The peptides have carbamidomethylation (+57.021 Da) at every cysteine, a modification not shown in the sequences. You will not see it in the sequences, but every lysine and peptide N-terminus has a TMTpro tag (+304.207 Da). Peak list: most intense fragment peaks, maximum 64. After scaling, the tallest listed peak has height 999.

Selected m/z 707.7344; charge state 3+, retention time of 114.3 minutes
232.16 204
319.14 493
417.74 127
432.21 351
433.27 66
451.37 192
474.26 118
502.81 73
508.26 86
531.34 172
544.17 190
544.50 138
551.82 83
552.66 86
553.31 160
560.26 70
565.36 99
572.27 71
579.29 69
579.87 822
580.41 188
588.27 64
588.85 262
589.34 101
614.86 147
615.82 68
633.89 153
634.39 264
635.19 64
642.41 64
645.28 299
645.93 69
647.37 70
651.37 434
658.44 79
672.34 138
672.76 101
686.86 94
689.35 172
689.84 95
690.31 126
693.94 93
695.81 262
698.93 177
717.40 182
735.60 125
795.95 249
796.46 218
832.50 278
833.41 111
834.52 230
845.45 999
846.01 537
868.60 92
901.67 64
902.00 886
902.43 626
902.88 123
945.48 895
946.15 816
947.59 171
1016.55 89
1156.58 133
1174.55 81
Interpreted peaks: 232.16 (y2), 319.14 (y3), 432.21 (y4), 531.34 (y5), 717.40 (y6), 832.50 (y7), 945.48 (y8), 1016.55 (y9), 1174.55 (y11), 834.52 (b5), 947.59 (b6), 502.81 (b7++), 553.31 (b8++), 588.85 (b9++), 645.28 (b10++), 795.95 (b12++), 845.45 (b13++), 902.00 (b14++), 1156.58 (y11-H2O), 544.50 (b8-H2O++), 579.87 (b9-H2O++), 693.94 (y13++ or b11-H2O++), 433.27 (y4 13C), 833.41 (y7 13C)
Candidates, best first: {"LSTEVLGTALDWVLSGR": "firm, 99%"}
Mods: only the fixed ones
Theoretical neutral mass: 2120.1802 Da
Intensity explained: 53%
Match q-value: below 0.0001
From protein: Serine/threonine-protein kinase PknG (KY5_2808, A0A291Q8I0)
Species: Streptomyces formicae
Order not shown by the fragments: L1-V5, G16-R17

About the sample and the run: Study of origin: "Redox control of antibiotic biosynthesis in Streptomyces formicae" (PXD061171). The sample originates from Streptomyces formicae. Experimental condition: material: whole-cell biomass; medium: SFM agar; time: 5 days growth. Protease: trypsin. Spectra were recorded on Orbitrap Eclipse using CID fragmentation. Fragment masses are of low resolution, good to about 0.5 m/z.